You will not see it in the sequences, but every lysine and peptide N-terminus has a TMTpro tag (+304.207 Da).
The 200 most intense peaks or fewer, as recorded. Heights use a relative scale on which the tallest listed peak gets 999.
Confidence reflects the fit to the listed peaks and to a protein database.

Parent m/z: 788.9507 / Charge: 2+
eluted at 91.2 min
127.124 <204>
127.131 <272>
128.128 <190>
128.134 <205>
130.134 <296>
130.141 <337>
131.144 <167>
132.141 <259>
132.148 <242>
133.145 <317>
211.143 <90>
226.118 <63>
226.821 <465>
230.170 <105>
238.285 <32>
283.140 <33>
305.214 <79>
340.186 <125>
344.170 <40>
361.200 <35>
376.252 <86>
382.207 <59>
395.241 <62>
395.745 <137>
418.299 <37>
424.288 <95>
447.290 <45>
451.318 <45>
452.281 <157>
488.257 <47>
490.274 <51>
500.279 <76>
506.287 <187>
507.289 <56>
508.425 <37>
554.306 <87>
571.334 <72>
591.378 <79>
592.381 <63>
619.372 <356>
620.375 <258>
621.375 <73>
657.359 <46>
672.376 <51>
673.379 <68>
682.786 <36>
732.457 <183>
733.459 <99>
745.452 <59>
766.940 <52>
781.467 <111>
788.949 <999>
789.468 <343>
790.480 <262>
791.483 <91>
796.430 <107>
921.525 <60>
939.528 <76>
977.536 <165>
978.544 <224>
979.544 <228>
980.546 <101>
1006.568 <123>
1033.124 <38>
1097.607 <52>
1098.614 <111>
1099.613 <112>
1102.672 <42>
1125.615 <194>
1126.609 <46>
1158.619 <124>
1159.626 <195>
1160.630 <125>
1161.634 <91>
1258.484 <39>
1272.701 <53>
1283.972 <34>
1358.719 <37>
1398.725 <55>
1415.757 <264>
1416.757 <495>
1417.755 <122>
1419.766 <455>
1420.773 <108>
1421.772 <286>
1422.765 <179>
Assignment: FWGTPLPIWR - 60% / FWGTPLPLWR - 35%
What each peak is (best match): 361.20: y(2); 571.33: y(4); 781.47: y(6); 939.53: y(8); 1125.62: y(9); 452.28: b(1); 796.43: b(4); 1006.57: b(6); 344.17: y(2)-NH3; 554.31: y(4)-NH3; 921.53: y(8)-H2O; 424.29: a(1); 788.95: precursor²⁺; 305.21: whole tag; 127.12: tag reporter; 127.13: tag reporter; 128.13: tag reporter; 128.13: tag reporter; 130.13: tag reporter; 130.14: tag reporter; 131.14: tag reporter; 132.14: tag reporter; 132.15: tag reporter; 133.15: tag reporter; 1126.61: y(9) M+1

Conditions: The material is from Bdellovibrio bacteriovorus HD100. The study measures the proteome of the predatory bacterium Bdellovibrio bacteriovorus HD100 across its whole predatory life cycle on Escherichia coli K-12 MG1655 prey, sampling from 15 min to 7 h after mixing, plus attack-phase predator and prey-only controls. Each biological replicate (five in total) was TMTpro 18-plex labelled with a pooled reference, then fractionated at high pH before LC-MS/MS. Sample details: strain: HD100 and K-12 MG1655; material: cell pellet; genotype: wild type; medium: Ca/HEPES buffer. Cleavage enzyme: trypsin. Spectra were acquired on Orbitrap Fusion Lumos.